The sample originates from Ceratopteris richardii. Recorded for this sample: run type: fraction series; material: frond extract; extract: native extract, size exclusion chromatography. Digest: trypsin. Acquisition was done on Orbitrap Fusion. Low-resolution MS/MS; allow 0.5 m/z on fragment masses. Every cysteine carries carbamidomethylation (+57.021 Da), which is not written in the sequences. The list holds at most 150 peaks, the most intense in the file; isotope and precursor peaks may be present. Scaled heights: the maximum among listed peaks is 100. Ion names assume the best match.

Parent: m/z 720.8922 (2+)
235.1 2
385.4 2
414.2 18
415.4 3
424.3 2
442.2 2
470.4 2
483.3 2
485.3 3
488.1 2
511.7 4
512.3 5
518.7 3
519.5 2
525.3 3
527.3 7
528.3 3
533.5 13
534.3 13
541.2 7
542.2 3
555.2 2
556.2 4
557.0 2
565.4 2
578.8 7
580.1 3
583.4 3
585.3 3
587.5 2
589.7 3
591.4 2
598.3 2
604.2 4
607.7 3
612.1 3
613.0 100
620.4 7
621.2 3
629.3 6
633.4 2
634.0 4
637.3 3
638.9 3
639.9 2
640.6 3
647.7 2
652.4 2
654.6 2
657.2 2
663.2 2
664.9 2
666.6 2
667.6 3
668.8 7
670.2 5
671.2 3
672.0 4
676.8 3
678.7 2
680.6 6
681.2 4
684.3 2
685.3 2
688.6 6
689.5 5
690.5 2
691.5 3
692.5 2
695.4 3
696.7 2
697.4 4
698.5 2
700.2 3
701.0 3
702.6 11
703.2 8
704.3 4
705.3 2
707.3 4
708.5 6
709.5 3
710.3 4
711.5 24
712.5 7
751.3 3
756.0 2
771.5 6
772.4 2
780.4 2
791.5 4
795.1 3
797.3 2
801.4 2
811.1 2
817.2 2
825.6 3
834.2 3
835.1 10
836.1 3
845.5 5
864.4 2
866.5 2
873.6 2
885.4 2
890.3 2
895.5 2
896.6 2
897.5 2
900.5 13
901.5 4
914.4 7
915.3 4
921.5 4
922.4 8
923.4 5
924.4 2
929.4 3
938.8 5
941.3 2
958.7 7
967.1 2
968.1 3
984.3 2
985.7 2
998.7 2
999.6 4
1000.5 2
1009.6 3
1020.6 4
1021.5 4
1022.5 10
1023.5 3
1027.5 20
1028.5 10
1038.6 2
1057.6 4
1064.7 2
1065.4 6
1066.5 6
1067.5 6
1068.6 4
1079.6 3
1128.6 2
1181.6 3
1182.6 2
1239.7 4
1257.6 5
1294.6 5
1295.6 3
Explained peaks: y4 (414.2), y5 +I (527.3), y7 +MI (771.5), y8 +E (900.5), y9 +V (999.6), y11(2+) +PQ (613.0), b4 (442.2), b5 +V (541.2), b7 +EM (801.4), b8 +I (914.4), b9 +I (1027.5), b12 +PAV (1294.6), prec-H2O(2+) (711.5), y4+i (415.4), y5+i (528.3), b5+i (542.2), y7+i (772.4), y8+i (901.5), b8+i (915.3), y9+i (1000.5), b9+i (1028.5), b12+i (1295.6)
Candidates, best first:
1. TDPQVEMIIPAVK | secure
PTMs: none
Chemical formula: C64H109N15O20S
Precursor mass error: +0.3 ppm
Matched intensity: 36%
Cleavages seen: 8 of 12
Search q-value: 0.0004
Species: Ceratopteris richardii